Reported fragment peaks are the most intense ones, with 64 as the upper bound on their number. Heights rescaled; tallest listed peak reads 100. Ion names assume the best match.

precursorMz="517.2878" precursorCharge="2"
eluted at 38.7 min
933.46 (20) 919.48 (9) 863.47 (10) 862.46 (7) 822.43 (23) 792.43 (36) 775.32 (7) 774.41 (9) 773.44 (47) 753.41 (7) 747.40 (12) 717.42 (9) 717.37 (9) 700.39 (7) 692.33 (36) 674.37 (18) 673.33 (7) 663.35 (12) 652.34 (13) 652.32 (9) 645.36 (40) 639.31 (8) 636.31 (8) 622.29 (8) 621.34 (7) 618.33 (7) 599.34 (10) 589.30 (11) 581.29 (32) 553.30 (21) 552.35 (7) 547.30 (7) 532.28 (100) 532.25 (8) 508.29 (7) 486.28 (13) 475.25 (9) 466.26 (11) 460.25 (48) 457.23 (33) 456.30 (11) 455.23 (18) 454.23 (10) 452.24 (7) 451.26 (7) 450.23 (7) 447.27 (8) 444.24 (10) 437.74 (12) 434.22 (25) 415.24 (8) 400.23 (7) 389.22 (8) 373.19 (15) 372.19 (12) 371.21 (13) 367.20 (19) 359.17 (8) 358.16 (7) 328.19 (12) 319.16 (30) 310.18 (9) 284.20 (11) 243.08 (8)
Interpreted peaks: [(319.16, "y2"), (475.25, "y4"), (532.28, "y5"), (645.36, "y6"), (792.43, "y7"), (389.22, "b3"), (774.41, "y7-H2O"), (371.21, "b3-H2O"), (372.19, "b3-NH3"), (508.29, "p-H2O^2")]
Proposed sequence: QIFLGGVD[Carbamidomethyl]K, moderate, 75%

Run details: The material is from Homo sapiens. Sample details: strain: FreeStyle 293-F; material: cells; treatment: vehicle (DMSO); time: 10 min. enzyme=trypsin.